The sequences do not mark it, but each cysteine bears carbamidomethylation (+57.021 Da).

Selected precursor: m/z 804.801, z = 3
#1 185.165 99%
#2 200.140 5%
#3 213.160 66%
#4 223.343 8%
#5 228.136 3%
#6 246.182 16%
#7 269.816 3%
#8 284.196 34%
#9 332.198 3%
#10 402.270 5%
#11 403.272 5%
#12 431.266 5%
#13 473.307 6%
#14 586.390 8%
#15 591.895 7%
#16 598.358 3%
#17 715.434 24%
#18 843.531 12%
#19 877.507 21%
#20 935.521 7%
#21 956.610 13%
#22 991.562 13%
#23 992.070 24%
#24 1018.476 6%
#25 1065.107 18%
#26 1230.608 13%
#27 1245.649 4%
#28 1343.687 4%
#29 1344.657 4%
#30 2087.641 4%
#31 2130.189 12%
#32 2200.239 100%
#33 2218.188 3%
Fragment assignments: {"185.165": "a2", "213.160": "b2", "228.136": "internal AGV", "246.182": "y2", "284.196": "b3", "332.198": "internal IAF", "402.270": "y4", "403.272": "a4", "431.266": "b4", "473.307": "y5", "586.390": "y6", "591.895": "y11^2", "715.434": "y7", "843.531": "y8", "877.507": "y17^2", "956.610": "y9", "991.562": "y19^2", "992.070": "y19^2+i", "1065.107": "y20^2", "1230.608": "b12", "1343.687": "b13", "2200.239": "y21"}
First choice: VIAFLDGDRAGDLILKELAGVVK
Estimated probability: 99%
Modifications: none
Chemical formula: C110H186N28O32
Theoretical neutral mass: 2411.3788 Da
Bond coverage: 13 of 22
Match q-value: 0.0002
Source protein: DNA primase DnaG (dnaG, A0A060HGP2)
Neutral mass: 2411.381 Da
Order taken from the database: V1-I2, L5-D6, G7-D12, G20-V21, V22-K23

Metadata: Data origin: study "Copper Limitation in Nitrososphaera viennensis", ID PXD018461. Biological source: Nitrososphaera viennensis EN76. Recorded for this sample: strain: EN76; material: cells; treatment: copper limitation (TETA chelator); time: 13 days; extract: TRIzol protein extract. The peptides result from digestion with trypsin. MS/MS acquired on Q Exactive Plus. Fragments with a clear isotope pattern were recalculated as singly charged ions.